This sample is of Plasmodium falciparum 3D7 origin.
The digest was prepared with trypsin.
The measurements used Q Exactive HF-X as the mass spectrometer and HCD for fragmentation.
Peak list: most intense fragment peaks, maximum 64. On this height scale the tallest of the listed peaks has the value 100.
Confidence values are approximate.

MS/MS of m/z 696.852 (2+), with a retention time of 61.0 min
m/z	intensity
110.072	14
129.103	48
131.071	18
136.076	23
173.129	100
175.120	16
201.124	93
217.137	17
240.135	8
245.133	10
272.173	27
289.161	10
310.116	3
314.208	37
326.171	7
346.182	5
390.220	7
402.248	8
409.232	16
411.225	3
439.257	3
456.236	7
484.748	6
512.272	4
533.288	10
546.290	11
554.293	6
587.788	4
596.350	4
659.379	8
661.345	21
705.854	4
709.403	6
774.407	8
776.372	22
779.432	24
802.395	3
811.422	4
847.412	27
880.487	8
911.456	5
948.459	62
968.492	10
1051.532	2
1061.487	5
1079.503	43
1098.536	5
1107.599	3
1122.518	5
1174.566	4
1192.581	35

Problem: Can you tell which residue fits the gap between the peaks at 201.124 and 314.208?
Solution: gap=113.084; residue=leucine or isoleucine (L/I); residue mass=113.084

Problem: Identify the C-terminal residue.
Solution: Arginine (R).

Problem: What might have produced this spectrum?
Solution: TVLMTADQMLNR
Reliability: secure, 99%
Alternative assignments: none in contention

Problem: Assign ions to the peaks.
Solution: a2 (173.129), y1 (175.120), b2 (201.124), internal LM-CO (217.137), internal LM (245.133), y2 (289.161), b3 (314.208), internal LMT (346.182), y3 (402.248), y4 (533.288), b5 (546.290), y10-H2O++ (587.788), y5 (661.345), y6 (776.372), y7 (847.412), y8 (948.459), y9-H2O (1061.487), y9 (1079.503), y10-H2O (1174.566), y10 (1192.581)

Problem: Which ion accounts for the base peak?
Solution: The identity of the m/z 173.129 peak is a2: the first 2 residues (TV), charge 1+, minus CO.